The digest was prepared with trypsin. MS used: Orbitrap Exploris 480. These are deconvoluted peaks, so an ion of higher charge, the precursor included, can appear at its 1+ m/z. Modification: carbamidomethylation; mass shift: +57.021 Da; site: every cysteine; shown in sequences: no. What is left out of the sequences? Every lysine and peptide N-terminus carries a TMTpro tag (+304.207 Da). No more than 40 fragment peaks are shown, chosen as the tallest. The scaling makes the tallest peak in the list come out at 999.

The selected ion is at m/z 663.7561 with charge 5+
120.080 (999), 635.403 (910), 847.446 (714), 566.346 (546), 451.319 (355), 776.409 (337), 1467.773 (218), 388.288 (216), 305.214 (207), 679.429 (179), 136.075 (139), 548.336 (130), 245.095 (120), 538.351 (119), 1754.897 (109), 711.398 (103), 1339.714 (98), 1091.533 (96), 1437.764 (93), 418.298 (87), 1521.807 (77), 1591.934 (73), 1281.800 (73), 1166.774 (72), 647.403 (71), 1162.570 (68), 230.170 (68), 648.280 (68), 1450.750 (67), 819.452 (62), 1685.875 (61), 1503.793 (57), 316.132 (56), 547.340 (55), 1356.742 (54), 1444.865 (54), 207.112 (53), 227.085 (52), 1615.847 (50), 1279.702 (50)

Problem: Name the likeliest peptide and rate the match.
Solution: LEDNAPM[Oxidation]AAGGFTQFYDKVPSK
Estimated confidence: 99%
Not ruled out: none close

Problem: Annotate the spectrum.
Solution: y_1 = 451.319 | y_2 = 538.351 | y_3 = 635.403 | y_5 = 1166.774 | y_6 = 1281.800 | y_7 = 1444.865 | y_8 = 1591.934 | b_1 = 418.298 | b_2 = 547.340 | b_4 = 776.409 | b_5 = 847.446 | b_7 = 1091.533 | b_8 = 1162.570 | a_5 = 819.452 | int(PM[Oxidation]) = 245.095 | int(APM[Oxidation]) = 316.132 | int(DK) = 548.336 | int(DKV) = 647.403 | int(YDK) = 711.398 | F immonium = 120.080 | Y immonium = 136.075 | intact tag = 305.214

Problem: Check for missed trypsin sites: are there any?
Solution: Uncut after K18; total 1.

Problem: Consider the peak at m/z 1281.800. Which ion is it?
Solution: The m/z 1281.800 peak is y_6, meaning the last 6 residues (DKVPSK), charge 1+.